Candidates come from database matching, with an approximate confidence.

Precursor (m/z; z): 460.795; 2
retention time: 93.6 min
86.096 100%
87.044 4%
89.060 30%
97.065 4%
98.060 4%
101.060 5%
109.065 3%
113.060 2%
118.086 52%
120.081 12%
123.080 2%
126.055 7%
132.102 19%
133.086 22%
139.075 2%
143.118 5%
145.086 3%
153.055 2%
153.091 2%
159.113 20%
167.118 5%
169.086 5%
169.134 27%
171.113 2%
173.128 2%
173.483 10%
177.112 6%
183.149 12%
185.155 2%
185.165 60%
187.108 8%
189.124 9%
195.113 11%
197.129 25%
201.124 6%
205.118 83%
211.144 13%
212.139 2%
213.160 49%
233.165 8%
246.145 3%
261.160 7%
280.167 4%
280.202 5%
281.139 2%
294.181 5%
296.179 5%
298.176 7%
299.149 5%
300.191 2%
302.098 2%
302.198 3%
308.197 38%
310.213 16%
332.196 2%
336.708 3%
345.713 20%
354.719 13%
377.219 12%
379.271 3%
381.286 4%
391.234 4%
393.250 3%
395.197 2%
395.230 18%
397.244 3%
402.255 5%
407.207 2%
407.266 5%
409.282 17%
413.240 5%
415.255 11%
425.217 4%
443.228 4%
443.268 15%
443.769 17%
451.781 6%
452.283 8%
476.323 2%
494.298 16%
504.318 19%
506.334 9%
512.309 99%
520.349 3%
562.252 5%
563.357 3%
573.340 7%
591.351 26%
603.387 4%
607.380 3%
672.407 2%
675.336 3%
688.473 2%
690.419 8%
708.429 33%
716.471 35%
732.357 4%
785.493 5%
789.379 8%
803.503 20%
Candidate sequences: {"VLPVPPLSV": "almost certain"}
Source protein: DNA-directed RNA polymerase II subunit RPB1 (POLR2A, P24928) | Location: 252-260 | Neutral mass: 919.575 Da
Annotation: y1+ at 118.09 | y2+ at 205.12 | y4+ at 415.26 | y5+ at 512.31 | y7+ at 708.43 | b2+ at 213.16 | b3+ at 310.21 | b4+ at 409.28 | b5+ at 506.33 | b6+ at 603.39 | b7+ at 716.47 | b8+ at 803.50 | y2-H2O+ at 187.11 | y3-H2O+ at 300.19 | y4-H2O+ at 397.24 | y5-H2O+ at 494.30 | y7-H2O+ at 690.42 | b8-H2O+ at 785.49 | a2+ at 185.17 | a4+ at 381.29 | a7+ at 688.47 | p-NH3++ at 452.28 | int PP-CO at 167.12 | int PV-CO at 169.13 | int LS-CO at 173.13 | int LP-CO at 183.15 | int PP at 195.11 | int PV at 197.13 | int LS at 201.12 | int LP at 211.14 | int PLS-H2O at 280.17 | int PVP at 294.18 | int PLS at 298.18 | int PPL at 308.20 | int PVPP at 391.23 | int PPLS at 395.23 | int LPVP at 407.27 | int PVPPL at 504.32 | int PVPPLS at 591.35 | imm(L/I) at 86.10

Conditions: Organism of origin: Homo sapiens. The sample: run type: fraction series; strain: SK-N-MC expressing HLA-A*02:01; material: cells; health: Ewing sarcoma; treatment: interferon gamma; dose: 100 IU/mL; time: 24 h; extract: HLA class I peptides (bb7.2 immunoprecipitation); fraction: 7. Data were acquired on peptides that had not been treated with a protease. Measured on Orbitrap Fusion (HCD).